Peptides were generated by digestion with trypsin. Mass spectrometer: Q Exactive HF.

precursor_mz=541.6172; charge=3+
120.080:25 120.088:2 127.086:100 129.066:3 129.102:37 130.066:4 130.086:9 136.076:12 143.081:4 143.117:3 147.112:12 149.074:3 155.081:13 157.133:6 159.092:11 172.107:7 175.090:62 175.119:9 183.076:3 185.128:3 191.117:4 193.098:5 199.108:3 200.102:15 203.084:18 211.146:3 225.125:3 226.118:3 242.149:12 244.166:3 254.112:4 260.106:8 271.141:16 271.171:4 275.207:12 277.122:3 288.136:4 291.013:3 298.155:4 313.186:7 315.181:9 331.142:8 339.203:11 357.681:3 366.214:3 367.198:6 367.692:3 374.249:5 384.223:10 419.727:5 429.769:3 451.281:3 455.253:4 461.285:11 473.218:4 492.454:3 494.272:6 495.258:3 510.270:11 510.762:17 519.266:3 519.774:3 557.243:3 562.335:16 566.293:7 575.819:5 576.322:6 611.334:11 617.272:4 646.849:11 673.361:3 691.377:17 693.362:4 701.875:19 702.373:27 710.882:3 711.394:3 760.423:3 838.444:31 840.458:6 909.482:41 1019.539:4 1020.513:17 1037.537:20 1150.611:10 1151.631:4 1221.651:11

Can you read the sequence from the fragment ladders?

The precursor ion (m/z 541.6172, charge 3+) has a neutral mass of 1621.830 Da.

In the y series, reading runs from the C-terminus and begins at water plus a proton (19.018):
y1 147.112: +128.094 = K
y2 275.207: +128.095 = K
y3 461.285: +186.078 = W
y4 562.335: +101.050 = T
y5 691.377: +129.042 = E
y6 838.444: +147.067 = F
y7 909.482: +71.038 = A
y8 1037.537: +128.055 = Q
y9 1150.611: +113.074 = L/I
y10 1221.651: +71.040 = A
Last y ion to MH+: 401.19 = a gap that this step does not resolve

The b series is read from the N-terminus and starts from a proton (1.007):
b2 203.084: +202.077 = a gap, perhaps A + M, or D + S, or T + T
b3 331.142: +128.058 = Q
b5 473.218: +142.076 = a gap consistent with A + A

Given the precursor mass, the b ion at 331.142 and the y ion at 1221.651 break bonds that are 71.05 apart: A

Putting the steps together: [202.077 Da]QAALQAFETWKK. This is not a full sequence. Read L as L or I.

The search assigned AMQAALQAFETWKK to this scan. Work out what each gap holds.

Gap 202.077 -> AM (202.078)
Whole peptide: calculated 1621.829 Da, measured 1621.830.

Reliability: 0.99
Marked peaks: immonium F = 120.080, y1-H2O = 129.102, y1-NH3 = 130.086, internal AA = 143.081, y1 = 147.112, internal AL-CO = 157.133, immonium W = 159.092, internal QA-CO = 172.107, a2 = 175.090, internal AL = 185.128, internal QA = 200.102, b2 = 203.084, internal LQ = 242.149, internal MQ = 260.106, internal QAA = 271.141, y2 = 275.207, internal TW = 288.136, internal ALQ = 313.186, internal WK = 315.181, b3 = 331.142, internal QAAL = 384.223, y6++ = 419.727, y3 = 461.285, b5 = 473.218, y8-H2O++ = 510.270, y8-NH3++ = 510.762, y8++ = 519.266, y4 = 562.335, y9++ = 575.819, y9++ isotope = 576.322, y10++ = 611.334, y11++ = 646.849, y5-H2O = 673.361, y5 = 691.377, y12-H2O++ = 701.875, y12-NH3++ = 702.373, y12++ = 710.882, y6 = 838.444, y7 = 909.482, y8-H2O = 1019.539, y8-NH3 = 1020.513, y8 = 1037.537, y9 = 1150.611, y10 = 1221.651